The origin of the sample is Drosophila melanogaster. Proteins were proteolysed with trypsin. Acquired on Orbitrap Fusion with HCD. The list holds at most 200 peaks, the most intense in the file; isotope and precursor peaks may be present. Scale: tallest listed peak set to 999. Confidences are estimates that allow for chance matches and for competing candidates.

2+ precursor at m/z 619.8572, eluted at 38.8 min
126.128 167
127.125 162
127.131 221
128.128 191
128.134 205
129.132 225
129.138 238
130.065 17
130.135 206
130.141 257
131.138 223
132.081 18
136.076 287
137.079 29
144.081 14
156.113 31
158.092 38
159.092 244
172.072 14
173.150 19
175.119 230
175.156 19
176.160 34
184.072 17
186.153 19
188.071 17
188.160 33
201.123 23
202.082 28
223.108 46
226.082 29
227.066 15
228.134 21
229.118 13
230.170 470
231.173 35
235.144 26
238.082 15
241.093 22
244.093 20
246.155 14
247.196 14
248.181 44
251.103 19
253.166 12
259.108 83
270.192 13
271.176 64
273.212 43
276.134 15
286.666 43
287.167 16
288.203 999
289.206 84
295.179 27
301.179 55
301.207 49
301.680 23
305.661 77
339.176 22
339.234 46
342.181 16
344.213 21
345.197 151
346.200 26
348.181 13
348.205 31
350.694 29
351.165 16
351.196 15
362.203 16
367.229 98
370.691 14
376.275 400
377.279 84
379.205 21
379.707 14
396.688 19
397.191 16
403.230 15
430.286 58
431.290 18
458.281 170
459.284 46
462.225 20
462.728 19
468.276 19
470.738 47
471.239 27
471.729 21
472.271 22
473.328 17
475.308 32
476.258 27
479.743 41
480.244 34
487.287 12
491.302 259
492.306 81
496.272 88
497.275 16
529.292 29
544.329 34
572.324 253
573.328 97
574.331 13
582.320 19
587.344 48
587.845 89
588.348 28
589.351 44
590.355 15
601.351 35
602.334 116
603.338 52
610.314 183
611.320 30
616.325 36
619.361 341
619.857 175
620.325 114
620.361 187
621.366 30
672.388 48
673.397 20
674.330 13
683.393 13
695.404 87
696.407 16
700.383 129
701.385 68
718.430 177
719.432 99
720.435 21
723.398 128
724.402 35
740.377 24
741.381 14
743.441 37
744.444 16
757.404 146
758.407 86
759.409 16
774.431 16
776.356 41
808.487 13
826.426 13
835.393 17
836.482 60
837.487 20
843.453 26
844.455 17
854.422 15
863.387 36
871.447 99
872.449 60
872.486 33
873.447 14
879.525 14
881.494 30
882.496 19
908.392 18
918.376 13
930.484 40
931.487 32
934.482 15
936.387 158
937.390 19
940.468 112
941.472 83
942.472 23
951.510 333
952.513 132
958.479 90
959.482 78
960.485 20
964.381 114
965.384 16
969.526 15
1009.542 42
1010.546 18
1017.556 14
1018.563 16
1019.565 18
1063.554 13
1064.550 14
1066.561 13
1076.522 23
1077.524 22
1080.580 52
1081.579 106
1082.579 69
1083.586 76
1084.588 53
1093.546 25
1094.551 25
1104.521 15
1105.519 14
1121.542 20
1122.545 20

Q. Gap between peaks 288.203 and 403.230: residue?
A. With a residue mass of 115.027, aspartate (D) matches the gap of 115.027.

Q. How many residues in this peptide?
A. It has 8 residues.

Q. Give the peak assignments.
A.
m/z 126.13: reporter ion
m/z 127.13: reporter ion
m/z 127.13: reporter ion
m/z 128.13: reporter ion
m/z 128.13: reporter ion
m/z 129.13: reporter ion
m/z 129.14: reporter ion
m/z 130.14: reporter ion
m/z 130.14: reporter ion
m/z 131.14: reporter ion
m/z 158.09: y1-NH3
m/z 175.12: y1
m/z 230.17: intact tag
m/z 231.17: intact tag 13C
m/z 270.19: y2-H2O
m/z 271.18: y2-NH3
m/z 288.20: y2
m/z 289.21: y2 13C
m/z 339.23: a1
m/z 362.20: b4^2
m/z 367.23: b1
m/z 403.23: y3
m/z 468.28: a2
m/z 476.26: b6^2
m/z 496.27: b2
m/z 497.28: b2 13C
m/z 582.32: a3
m/z 610.31: b3
m/z 611.32: b3 13C
m/z 619.86: p^2
m/z 620.36: p^2 13C
m/z 695.40: a4
m/z 696.41: a4 13C
m/z 723.40: b4
m/z 724.40: b4 13C
m/z 743.44: y6
m/z 744.44: y6 13C
m/z 808.49: a5
m/z 836.48: b5
m/z 837.49: b5 13C
m/z 872.49: y7
m/z 934.48: b6-NH3
m/z 951.51: b6
m/z 952.51: b6 13C

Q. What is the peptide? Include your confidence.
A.
1) [TMT6plex]-HENIIDIR 0.99

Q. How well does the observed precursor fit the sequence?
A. The error is +1.3 ppm, given a calculated m/z of 619.8564.

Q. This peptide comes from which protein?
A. Mitogen-activated protein kinase ERK-A (rl, P40417), residues 93 to 100; number of other genes with the same peptide: 2.